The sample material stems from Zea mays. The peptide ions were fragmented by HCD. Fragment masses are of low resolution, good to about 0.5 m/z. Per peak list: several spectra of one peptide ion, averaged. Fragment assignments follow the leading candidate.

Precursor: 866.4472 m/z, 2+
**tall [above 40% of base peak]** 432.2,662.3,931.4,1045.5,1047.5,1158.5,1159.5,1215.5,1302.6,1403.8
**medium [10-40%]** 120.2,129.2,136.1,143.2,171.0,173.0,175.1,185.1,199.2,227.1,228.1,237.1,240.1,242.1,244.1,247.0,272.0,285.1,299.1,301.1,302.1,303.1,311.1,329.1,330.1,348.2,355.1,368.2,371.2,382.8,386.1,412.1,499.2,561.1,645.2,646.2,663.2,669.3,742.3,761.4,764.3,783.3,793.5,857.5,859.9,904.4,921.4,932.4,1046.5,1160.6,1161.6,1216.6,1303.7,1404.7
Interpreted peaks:
a2 143.2
b2 171.0
y1 175.1
b3-H2O 240.1
a4 301.1
b4-H2O 311.1
b4 329.1
b5-H2O 412.1
y4 432.2
b6-H2O 499.2
y5 561.1
y6-NH3 645.2
y6 662.3
y6 13C 663.2
b8-H2O 669.3
y7 761.4
b9-H2O 783.3
precursor-H2O++ 857.5
y9 931.4
y9 13C 932.4
y10 1045.5
y10 13C 1046.5
y11 1158.5
y12 1215.5
y12 13C 1216.6
y13 1302.6
y13 13C 1303.7
y14 1403.8
y14 13C 1404.7
Interpretation: GISATSGINGLVTEGAER, probability 99%
Modified residues: none; Molecular formula: C71H122N22O28; Calculated mass: 1730.8799 Da; Explained intensity: 55%; Bond coverage: 12 of 17; Order not fixed by the main ion series: G1-I2, S3-A4, G10-L11, G15-E17